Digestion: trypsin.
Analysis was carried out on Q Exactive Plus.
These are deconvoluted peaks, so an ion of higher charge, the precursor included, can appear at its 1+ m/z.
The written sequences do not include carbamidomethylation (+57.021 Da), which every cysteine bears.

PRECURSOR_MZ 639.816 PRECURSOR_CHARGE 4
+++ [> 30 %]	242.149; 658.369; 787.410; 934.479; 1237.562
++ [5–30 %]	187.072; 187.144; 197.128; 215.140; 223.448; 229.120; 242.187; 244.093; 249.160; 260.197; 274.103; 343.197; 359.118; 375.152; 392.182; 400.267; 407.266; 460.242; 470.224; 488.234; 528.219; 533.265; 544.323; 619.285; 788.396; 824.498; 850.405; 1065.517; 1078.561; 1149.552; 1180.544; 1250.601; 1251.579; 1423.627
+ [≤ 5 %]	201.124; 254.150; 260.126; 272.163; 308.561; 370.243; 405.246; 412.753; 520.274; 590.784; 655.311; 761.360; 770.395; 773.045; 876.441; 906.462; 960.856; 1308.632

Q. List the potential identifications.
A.
  AGLTGTDLKYLDAGDMFENHFLK	0.99

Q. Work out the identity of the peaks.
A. 187.072 internal DA, 187.144 internal LT-CO, 197.128 internal LT-H2O, 201.124 internal DL-CO, 215.140 internal LT, 229.120 internal DL, 242.149 b3, 242.187 y2-H2O, 244.093 internal EN, 260.126 internal TGT, 260.197 y2, 274.103 internal GTD, 343.197 b4, 359.118 internal DAGD, 375.152 internal TGTD, 392.182 internal YLD, 405.246 internal LKY, 407.266 y3, 520.274 internal DLKY, 528.219 internal FENH, 533.265 y8^2, 544.323 y4, 590.784 y9^2, 619.285 y10^2, 658.369 y5, 787.410 y6, 934.479 y7, 1065.517 y8, 1149.552 y20-NH3^2, 1180.544 y9, 1237.562 y10, 1423.627 y12

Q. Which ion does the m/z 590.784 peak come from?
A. That's y9^2 at m/z 590.784, in other words the last 9 residues (DMFENHFLK), charge 2+.